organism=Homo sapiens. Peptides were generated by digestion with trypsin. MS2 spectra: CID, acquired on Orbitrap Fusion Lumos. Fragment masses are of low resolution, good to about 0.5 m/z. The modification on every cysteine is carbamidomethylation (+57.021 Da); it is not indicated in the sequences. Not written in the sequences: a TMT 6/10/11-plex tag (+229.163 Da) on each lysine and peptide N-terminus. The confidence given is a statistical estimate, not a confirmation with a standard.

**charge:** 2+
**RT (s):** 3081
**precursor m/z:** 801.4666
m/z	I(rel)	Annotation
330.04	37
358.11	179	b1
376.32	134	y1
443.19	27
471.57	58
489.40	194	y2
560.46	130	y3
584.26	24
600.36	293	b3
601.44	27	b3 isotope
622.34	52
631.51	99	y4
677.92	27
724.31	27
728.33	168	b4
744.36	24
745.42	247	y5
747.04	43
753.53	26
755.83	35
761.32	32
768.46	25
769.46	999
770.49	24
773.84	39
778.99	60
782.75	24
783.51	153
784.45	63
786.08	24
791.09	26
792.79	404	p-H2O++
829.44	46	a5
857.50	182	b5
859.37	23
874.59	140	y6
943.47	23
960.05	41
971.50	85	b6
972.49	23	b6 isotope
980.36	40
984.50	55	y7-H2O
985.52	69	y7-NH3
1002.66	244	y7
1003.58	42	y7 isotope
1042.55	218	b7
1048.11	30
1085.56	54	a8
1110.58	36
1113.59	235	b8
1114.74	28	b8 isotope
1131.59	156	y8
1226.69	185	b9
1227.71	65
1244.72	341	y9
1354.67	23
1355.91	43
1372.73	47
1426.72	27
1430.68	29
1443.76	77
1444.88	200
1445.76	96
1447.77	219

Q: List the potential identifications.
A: QLEQENAALK, 99%

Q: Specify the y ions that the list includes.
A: y1, y2, y3, y4, y5, y6, y7, y8 and y9.